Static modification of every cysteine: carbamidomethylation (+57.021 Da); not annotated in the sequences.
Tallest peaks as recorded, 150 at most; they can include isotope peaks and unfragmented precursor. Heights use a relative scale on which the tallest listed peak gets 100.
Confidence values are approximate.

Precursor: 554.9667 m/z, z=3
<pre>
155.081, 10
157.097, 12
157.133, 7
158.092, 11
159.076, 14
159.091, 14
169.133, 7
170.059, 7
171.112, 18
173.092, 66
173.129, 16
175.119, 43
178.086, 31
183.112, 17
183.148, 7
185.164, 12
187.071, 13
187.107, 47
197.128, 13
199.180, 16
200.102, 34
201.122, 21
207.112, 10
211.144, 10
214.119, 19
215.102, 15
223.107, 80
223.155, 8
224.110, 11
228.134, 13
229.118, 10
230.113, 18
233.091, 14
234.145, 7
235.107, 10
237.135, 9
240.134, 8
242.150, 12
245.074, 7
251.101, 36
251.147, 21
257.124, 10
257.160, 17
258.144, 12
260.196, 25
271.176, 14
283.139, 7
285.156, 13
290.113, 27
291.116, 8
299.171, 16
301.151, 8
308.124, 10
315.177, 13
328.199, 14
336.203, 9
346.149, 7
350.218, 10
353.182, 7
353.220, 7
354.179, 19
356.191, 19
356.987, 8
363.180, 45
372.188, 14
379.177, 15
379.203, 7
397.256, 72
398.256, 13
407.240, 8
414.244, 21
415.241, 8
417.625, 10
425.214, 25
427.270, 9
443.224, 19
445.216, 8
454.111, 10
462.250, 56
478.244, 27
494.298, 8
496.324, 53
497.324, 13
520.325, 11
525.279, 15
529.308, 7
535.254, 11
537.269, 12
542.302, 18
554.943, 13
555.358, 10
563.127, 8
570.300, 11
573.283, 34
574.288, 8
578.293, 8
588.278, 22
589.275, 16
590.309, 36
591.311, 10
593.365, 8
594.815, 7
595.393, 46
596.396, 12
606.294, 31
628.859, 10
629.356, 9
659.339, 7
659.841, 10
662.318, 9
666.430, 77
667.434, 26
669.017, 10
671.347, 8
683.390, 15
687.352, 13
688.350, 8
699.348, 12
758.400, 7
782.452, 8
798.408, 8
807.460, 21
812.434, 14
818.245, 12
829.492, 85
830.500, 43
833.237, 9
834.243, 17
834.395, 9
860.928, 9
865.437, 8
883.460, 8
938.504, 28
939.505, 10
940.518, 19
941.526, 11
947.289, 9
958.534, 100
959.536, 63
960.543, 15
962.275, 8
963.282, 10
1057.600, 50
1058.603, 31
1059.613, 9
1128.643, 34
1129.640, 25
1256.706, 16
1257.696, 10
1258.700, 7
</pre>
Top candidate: YSGVGAAVEYAVVHLK - secure, 99%
Formula: C77H119N19O22
Measured neutral mass: 1661.878 Da
Stretches of unproven order: Y1-S2, G5-A6, L15-K16
Peak labels: 200.10 is internal GAA, 214.12 is internal GVG, 223.11 is a2, 224.11 is a2 M+1, 228.13 is internal VGA, 233.09 is b2-H2O, 242.15 is internal AAV, 251.10 is b2, 260.20 is y2, 285.16 is internal GVGA, 290.11 is b3-H2O, 291.12 is b3-H2O M+1, 299.17 is internal VGAA, 301.15 is internal SGVG, 308.12 is b3, 336.20 is internal VVH, 350.22 is internal VHL, 397.26 is y3, 398.26 is y3 M+1, 407.24 is internal AVVH, 496.32 is y4, 497.32 is y4 M+1, 529.31 is y9++, 535.25 is b6, 578.29 is a7, 588.28 is b7-H2O, 595.39 is y5, 596.40 is y5 M+1, 606.29 is b7, 628.86 is y12++, 629.36 is y12++ M+1, 666.43 is y6, 667.43 is y6 M+1, 687.35 is b8-H2O, 688.35 is b8-H2O M+1, 829.49 is y7, 830.50 is y7 M+1, 834.40 is b9, 940.52 is y8-H2O, 941.53 is y8-H2O M+1, 958.53 is y8, 959.54 is y8 M+1, 960.54 is y8 M+2, 1057.60 is y9, 1058.60 is y9 M+1, 1059.61 is y9 M+2, 1128.64 is y10, 1129.64 is y10 M+1, 1256.71 is y12

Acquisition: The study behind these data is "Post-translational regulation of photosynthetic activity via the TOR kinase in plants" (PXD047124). The sample under study is from Nicotiana benthamiana. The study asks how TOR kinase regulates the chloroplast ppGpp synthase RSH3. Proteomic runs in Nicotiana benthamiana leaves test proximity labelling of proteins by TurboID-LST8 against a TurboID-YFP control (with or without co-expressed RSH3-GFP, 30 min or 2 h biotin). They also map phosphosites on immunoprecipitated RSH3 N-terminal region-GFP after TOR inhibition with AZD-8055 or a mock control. Recorded for this sample: material: leaf; treatment: AZD-8055 (TOR inhibitor); dose: 10 µM. Enzyme used for proteolysis: trypsin. Spectra from Q Exactive, fragmentation method HCD.